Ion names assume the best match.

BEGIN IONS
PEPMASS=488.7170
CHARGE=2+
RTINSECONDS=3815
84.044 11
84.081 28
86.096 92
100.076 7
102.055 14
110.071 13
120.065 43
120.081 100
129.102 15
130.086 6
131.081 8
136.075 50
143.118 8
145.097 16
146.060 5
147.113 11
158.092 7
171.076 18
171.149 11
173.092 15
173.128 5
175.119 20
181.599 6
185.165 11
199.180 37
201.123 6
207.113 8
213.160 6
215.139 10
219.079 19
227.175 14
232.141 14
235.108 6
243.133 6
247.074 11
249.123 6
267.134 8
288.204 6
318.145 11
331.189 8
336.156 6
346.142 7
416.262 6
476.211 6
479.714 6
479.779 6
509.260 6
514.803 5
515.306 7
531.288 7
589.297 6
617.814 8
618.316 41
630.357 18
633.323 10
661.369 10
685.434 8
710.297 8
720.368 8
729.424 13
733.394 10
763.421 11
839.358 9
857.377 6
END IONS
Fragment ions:
y(1)-H2O	102.055
y(1)	120.065
imm. F	120.081
imm. Y	136.075
a(2)	145.097
b(2)	173.092
y(2)-H2O	249.123
y(2)	267.134
b(3)-H2O	318.145
b(3)	336.156
p-H2O++	479.714
b(7)	710.297
b(8)-H2O	839.358
b(8)	857.377
Possible identities:
#1 ATYATSDFT (0.95)
PTMs: none
Elemental formula: C43H61N9O17
Theoretical neutral mass: 975.4185 Da
Precursor error: +0.9 ppm
From protein: Protease 1 (P15636)
Taxon: Achromobacter lyticus
Precursor neutral mass: 975.419 Da

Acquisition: organism=Homo sapiens. Experimental condition: material: sural nerve tissue, fresh frozen; extract: RIPA buffer then 8 M urea, Bullet Blender; dose: 10000 µg tissue. Cleaved with trypsin. Acquisition details: instrument Orbitrap Eclipse, fragmentation HCD.